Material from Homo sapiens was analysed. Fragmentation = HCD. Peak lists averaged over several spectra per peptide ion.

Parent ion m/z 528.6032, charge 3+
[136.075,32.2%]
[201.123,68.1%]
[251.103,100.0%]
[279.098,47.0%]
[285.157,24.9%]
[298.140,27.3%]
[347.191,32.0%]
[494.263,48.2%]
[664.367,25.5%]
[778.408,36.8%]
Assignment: DYDLSIVNGLFAEK
Conf.: good, 90%
Modified residues: none; Formula: C72H110N16O24; Calculated mass: 1582.7879 Da; Matched intensity: 94%; Backbone bonds with an ion: 5 of 13; Protein match: Serpin B7 (SERPINB7, O75635); Residues: 93-106
Interpreted peaks: Imm-Y (136.075) | int(LS) (201.123) | a2 (251.103) | b2 (279.098) | int(NGL) (285.157) | y3 (347.191) | y4 (494.263) | y6 (664.367) | y7 (778.408)